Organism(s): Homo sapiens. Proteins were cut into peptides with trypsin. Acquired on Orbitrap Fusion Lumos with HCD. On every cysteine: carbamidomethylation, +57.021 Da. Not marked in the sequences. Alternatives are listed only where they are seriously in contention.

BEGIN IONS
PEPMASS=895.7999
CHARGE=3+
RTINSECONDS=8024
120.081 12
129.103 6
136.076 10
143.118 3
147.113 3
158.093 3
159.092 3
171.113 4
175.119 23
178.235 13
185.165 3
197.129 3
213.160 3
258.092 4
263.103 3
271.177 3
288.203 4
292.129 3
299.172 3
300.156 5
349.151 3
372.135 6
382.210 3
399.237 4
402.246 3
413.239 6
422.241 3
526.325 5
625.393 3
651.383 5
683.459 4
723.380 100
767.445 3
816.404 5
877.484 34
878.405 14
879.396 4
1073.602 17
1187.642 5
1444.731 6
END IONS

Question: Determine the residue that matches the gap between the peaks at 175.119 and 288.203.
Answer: Measured gap 113.084 versus residue mass 113.084: a match to leucine or isoleucine (L/I).

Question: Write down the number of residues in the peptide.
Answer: 24 residues.

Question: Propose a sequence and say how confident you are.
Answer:
1. VAQ(deam)LIVIASDETPCNPVPESYLIR (almost certain)

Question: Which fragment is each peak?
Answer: [(877.484, "y7"), (175.119, "y1"), (1073.602, "y9"), (136.076, "imm. Y"), (372.135, "int PCN"), (1444.731, "y12"), (413.239, "b4"), (300.156, "b3"), (526.325, "b5"), (651.383, "y5"), (1187.642, "y10"), (288.203, "y2"), (171.113, "b2"), (258.092, "int PC"), (625.393, "b6"), (271.177, "y2-NH3"), (158.093, "y1-NH3"), (185.165, "int IV-CO"), (197.129, "int PV"), (213.160, "int IV"), (143.118, "a2")]

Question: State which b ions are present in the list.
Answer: b2, b3, b4, b5 and b6.

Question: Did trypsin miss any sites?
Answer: There are none.

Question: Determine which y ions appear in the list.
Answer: y1, y2, y5, y7, y9, y10 and y12.

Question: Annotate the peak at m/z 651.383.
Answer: m/z 651.383 is assigned as y5, that is, the last 5 residues (SYLIR), charge 1+.